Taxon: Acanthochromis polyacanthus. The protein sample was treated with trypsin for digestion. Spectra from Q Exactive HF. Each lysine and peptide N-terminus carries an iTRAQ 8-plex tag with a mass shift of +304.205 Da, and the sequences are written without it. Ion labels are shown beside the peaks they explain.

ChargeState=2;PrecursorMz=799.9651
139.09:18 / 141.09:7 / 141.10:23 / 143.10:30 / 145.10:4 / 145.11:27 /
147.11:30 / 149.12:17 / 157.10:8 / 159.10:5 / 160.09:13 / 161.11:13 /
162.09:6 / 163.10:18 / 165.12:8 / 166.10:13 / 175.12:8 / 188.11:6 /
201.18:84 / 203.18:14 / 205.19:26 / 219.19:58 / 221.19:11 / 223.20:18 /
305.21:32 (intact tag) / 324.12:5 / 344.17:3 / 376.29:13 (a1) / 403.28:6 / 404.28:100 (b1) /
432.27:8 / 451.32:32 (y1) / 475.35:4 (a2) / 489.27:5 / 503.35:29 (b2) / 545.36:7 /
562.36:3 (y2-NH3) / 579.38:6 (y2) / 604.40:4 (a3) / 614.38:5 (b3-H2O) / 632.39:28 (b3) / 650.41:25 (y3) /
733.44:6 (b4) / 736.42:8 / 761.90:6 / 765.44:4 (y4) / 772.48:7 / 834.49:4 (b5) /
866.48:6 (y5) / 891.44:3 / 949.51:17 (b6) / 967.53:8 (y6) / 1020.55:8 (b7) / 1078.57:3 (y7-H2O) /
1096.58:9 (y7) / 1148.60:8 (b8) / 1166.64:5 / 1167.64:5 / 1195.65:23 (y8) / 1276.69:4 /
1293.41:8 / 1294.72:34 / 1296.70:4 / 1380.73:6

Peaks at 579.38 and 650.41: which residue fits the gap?
They sit 71.03 apart, and that matches alanine (A) (residue mass 71.04).

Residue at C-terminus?
Lysine (K).

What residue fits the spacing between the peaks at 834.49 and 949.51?
That is a gap of 115.02, so it matches aspartate (D) (residue mass 115.03).

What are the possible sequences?
VVETTDAQK (prob. 99%)

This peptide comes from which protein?
Ras-related protein Rab-35 (A0A3Q1EQ32), residues 129 to 137.

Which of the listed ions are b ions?
b1, b2, b3, b4, b5, b6, b7 and b8.

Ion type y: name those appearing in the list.
y1, y2, y3, y4, y5, y6, y7 and y8.